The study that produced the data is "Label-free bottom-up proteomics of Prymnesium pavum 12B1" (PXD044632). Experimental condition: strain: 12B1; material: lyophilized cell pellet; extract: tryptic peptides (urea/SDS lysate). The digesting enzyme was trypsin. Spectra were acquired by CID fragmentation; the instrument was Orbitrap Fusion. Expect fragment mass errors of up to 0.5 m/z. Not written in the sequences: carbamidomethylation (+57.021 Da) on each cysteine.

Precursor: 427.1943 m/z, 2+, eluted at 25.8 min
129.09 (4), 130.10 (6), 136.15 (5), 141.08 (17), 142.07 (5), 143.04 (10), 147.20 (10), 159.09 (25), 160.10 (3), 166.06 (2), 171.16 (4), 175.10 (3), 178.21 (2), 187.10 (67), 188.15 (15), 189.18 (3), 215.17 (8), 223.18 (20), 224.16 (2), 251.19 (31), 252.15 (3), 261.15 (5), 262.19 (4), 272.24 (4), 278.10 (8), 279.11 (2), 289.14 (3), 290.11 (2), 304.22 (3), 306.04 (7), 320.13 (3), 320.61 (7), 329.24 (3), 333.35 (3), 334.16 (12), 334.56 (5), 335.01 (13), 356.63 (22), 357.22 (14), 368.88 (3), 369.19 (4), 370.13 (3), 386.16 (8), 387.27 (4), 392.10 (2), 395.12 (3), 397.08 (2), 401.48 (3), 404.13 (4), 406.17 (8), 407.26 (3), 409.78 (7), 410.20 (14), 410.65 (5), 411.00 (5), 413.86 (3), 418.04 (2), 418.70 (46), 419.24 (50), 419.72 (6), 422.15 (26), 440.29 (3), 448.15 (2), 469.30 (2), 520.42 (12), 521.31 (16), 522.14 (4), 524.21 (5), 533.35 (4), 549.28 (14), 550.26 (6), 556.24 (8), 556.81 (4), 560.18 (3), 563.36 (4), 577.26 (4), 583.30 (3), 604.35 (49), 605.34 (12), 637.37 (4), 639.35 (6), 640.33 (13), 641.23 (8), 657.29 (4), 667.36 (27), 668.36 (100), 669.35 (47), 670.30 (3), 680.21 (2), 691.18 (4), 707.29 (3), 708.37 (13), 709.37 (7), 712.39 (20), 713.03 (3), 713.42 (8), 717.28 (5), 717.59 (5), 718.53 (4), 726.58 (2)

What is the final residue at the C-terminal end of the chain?
Lysine [K].

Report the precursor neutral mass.
Subtract 1.00728 from the m/z and multiply the result by 2: 852.374 Da.

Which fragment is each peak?
147.20: y1, 278.10: y2, 406.17: y3, 520.42: y4, 667.36: y5, 187.10: b2, 334.16: b3, 448.15: b4, 707.29: b6, 159.09: a2, 407.26: y3 iso1

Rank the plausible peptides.
GEFNQMK (0.95)

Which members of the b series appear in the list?
b2, b3, b4 and b6.

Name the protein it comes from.
HP domain-containing protein (AB1Y20_017897, A0AB34JQ23), residues 817 to 823 (not unique: other genes encoding it, 1).

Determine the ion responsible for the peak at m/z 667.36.
Ion: y5. m/z: 667.36. Corresponds to the last 5 residues (FNQMK), charge 1+.

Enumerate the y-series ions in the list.
y1, y2, y3, y4 and y5.